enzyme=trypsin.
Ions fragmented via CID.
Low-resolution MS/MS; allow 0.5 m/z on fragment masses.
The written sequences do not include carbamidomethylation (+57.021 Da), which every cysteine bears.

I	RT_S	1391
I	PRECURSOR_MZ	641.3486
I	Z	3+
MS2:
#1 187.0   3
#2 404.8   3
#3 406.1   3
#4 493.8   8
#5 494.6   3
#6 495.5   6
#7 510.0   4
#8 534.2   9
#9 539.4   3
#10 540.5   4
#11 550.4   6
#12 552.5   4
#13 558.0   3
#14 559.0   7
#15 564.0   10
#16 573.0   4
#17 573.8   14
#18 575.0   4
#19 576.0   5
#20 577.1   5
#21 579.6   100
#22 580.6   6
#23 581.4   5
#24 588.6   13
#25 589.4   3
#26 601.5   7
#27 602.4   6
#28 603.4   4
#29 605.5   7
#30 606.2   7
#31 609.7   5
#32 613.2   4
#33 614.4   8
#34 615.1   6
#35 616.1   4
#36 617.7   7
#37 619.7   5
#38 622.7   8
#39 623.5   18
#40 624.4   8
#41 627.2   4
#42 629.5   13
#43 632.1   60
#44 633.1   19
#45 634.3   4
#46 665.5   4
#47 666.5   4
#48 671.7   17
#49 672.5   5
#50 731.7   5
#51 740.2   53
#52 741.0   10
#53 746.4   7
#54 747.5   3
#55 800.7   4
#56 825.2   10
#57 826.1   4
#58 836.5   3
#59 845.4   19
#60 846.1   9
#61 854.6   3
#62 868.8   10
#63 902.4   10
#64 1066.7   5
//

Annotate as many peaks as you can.
406.1 (y(4)), 534.2 (y(5) +Q), 746.4 (y(7) +LV), 845.4 (y(8) +V), 671.7 (y(13)++), 740.2 (y(14)++ +H), 493.8 (y(14)+++), 825.2 (y(16)++ +GI), 868.8 (y(17)++ +S), 187.0 (b(2) +AD), 581.4 (b(6)), 539.4 (b(11)++), 588.6 (b(12)++ +V), 579.6 (y(17)+++ or b(12)-H2O++), 747.5 (y(7) 13C)

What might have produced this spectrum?
1. ADSGIHARPATVLVQTASK [90%]